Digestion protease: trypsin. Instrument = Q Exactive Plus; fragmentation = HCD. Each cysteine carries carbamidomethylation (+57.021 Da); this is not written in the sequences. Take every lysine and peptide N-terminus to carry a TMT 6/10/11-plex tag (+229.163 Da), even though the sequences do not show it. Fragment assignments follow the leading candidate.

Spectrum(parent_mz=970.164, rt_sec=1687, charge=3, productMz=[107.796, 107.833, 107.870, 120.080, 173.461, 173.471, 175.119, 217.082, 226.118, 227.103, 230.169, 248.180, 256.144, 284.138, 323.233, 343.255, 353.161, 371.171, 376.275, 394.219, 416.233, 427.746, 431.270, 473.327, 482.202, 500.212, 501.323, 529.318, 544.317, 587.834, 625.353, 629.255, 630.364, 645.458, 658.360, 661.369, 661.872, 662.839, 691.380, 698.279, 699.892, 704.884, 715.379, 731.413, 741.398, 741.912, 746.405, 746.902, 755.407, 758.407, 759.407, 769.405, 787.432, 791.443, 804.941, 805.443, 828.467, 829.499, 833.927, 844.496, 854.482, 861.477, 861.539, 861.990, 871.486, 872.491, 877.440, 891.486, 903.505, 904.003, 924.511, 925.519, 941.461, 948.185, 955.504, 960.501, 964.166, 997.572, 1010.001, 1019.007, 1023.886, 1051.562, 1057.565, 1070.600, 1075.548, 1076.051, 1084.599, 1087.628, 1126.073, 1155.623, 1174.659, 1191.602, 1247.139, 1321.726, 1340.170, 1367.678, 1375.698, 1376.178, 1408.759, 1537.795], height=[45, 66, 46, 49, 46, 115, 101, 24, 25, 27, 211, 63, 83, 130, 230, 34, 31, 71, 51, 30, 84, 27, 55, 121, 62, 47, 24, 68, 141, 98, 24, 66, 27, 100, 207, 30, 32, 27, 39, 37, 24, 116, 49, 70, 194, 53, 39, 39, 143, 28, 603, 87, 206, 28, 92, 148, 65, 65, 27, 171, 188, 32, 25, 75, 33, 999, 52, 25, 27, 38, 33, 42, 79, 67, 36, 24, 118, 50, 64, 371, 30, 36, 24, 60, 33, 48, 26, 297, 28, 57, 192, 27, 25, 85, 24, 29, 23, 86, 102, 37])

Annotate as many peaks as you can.
175.12: y(1), 645.46: y(3), 323.23: y(3)++, 861.54: y(5), 431.27: y(5)++, 1087.63: y(7), 544.32: y(7)++, 1174.66: y(8), 587.83: y(8)++, 1321.73: y(9), 661.37: y(9)++, 1408.76: y(10), 704.88: y(10)++, 1537.80: y(11), 769.41: y(11)++, 833.93: y(12)++, 877.44: y(13)++, 1019.01: y(15)++, 1075.55: y(16)++, 1126.07: y(17)++, 1247.14: y(19)++, 416.23: b(2), 529.32: b(3), 658.36: b(4), 759.41: b(5), 872.49: b(6), 1155.62: b(8), 1070.60: y(7)-NH3, 1010.00: y(15)-H2O++, 741.40: b(5)-H2O, 854.48: b(6)-H2O, 501.32: a(3), 630.36: a(4), 731.41: a(5), 844.50: a(6), 964.17: parent-H2O+++, 217.08: internal-SE, 227.10: internal-PE, 256.14: internal-PW-CO, 284.14: internal-PW, 353.16: internal-PWS-H2O, 371.17: internal-PWS, 500.21: internal-PWSE, 629.26: internal-PWSEE, 120.08: immonium F, 230.17: whole tag, 661.87: y(9)++ iso1, 1076.05: y(16)++ iso1

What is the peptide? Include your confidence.
GELETIPWSEESFSPETDKIR
Probability: 99%
Lower-ranked matches: none

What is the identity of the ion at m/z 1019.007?
m/z 1019.007, ion y(15)++, the last 15 residues (PWSEESFSPETDKIR), charge 2+.

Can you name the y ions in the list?
y1, y3, y5, y7, y8, y9, y10, y11, y12, y13, y15, y16, y17 and y19.

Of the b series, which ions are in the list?
b2, b3, b4, b5, b6 and b8.

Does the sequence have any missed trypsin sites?
1 (after K19).